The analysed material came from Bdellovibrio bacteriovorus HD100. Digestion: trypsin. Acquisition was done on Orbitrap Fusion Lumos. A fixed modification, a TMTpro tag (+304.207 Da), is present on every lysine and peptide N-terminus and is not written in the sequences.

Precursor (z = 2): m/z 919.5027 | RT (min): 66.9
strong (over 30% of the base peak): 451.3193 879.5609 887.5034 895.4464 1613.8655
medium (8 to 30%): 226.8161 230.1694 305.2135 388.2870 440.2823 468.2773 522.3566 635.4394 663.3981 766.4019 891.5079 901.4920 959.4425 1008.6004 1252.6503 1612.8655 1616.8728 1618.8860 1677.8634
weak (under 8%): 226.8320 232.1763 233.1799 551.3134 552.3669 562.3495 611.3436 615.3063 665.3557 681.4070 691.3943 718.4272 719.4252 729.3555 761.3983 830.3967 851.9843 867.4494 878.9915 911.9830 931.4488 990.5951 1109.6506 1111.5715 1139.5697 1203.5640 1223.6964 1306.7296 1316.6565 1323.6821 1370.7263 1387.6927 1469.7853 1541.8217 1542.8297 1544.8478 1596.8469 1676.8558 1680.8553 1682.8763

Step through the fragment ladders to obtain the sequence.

The precursor is at m/z 919.5027, its charge is 2+, and its neutral mass is 1836.991 Da.

y series (read from the C-terminus; start 19.018, water plus a proton):
y1 451.3193: +432.3015 = K(+304.21)
y2 522.3566: +71.0373 = A
y3 635.4394: +113.0828 = L/I
y5 879.5609: +244.1215 = a gap that fits F + P, or L/I + M (order open)
y6 1008.6004: +129.0395 = E
y7 1109.6506: +101.0502 = T
y8 1223.6964: +114.0458 = N
y9 1370.7263: +147.0299 = M(+15.99)
Gap from the last y ion to MH+: 467.27 = Y with the terminal +304.21

The b-ion series, read from the N-terminus, with a start of 1.007 (one proton):
b1 468.2773: +467.2700 = Y with the terminal +304.21
b2 615.3063: +147.0290 = M(+15.99)
b3 729.3555: +114.0492 = N
b4 830.3967: +101.0412 = T
b5 959.4425: +129.0458 = E
b7 1203.5640: +244.1215 = a gap that fits F + P, or L/I + M (order open)
b8 1316.6565: +113.0925 = L/I
b9 1387.6927: +71.0362 = A
From the last b ion to the whole peptide (MH+ - H2O): 432.29 = K(+304.21)

These singly charged ions give only part of the sequence: YM(ox)NTE{244.1215}LAK. Leu and Ile weigh the same, so both are written L.

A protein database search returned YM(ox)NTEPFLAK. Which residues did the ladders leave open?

Gap 244.1215 -> PF (244.121)
Total: 1836.994 Da calculated, 1836.991 Da from the precursor.

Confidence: 99%
Fragment ions:
prec-CH4SO++: 887.50
y5+: 879.56
y1+: 451.32
b5-CH4SO+: 895.45
y5++: 440.28
b1+: 468.28
y2+: 522.36
b5+: 959.44
tag ion: 305.21
y3+: 635.44
b8-CH4SO+: 1252.65
y6+: 1008.60
b4-CH4SO+: 766.40
b9-CH4SO+: 1323.68
b7-CH4SO+: 1139.57
b3-CH4SO+: 665.36
y9-CH4SO+: 1306.73
b7+: 1203.56
b2-CH4SO+: 551.31
b4+: 830.40
b8+: 1316.66
y7+: 1109.65
b3+: 729.36
y8+: 1223.70
b2+: 615.31
a5+: 931.45
y9+: 1370.73
y6-H2O+: 990.60
b9+: 1387.69